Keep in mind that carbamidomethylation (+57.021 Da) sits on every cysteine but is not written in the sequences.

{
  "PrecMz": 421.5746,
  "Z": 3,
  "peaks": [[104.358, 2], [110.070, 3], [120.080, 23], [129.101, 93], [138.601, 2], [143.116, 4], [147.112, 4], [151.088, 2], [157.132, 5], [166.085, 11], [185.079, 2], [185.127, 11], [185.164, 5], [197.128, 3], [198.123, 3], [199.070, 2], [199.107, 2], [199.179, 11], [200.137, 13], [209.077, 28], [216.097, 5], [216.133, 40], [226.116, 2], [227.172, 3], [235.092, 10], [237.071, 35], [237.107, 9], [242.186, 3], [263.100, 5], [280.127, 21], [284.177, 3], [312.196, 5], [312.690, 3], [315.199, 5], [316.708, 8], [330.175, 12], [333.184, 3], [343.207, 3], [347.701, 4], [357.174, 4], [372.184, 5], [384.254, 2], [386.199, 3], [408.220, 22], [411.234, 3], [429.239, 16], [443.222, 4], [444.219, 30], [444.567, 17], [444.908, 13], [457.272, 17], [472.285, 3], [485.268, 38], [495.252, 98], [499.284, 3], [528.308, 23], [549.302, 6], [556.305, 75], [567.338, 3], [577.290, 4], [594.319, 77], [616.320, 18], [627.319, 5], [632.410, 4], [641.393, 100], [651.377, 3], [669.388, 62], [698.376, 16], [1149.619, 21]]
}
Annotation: 166.085 -> y1; 280.127 -> y2; 408.220 -> y3; 495.252 -> y4; 594.319 -> y5; 1149.619 -> y11; 185.127 -> b2; 384.254 -> b4; 499.284 -> b5; 556.305 -> b6; 669.388 -> b7; 263.100 -> y2-NH3; 577.290 -> y5-NH3; 651.377 -> b7-H2O; 157.132 -> a2; 528.308 -> a6; 641.393 -> a7; 198.123 -> internal SK-H2O; 200.137 -> internal AK; 216.133 -> internal SK; 315.199 -> internal VSK; 330.175 -> internal SKN; 357.174 -> internal ADGI; 372.184 -> internal KADG; 386.199 -> internal AKAD; 429.239 -> internal VSKN; 120.080 -> immonium F
Putative peptide: LAKADGIVSKNF (99%)
Calculated monoisotopic mass: 1261.7030 Da; Mass error: -0.8 ppm; Explained intensity: 60%; Cleavages seen: 10 of 11; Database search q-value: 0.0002; Residues the ladder does not order: K3-A4

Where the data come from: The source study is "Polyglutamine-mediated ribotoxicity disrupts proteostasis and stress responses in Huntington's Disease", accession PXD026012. The study's record names Homo sapiens and Mus musculus. Recorded for this sample: method: HCD, Orbitrap MS/MS peak list (MaxQuant). Proteins were cut into peptides with trypsin. Peaks come from MaxQuant's processed lists, in which most multiply charged fragments are given as 1+.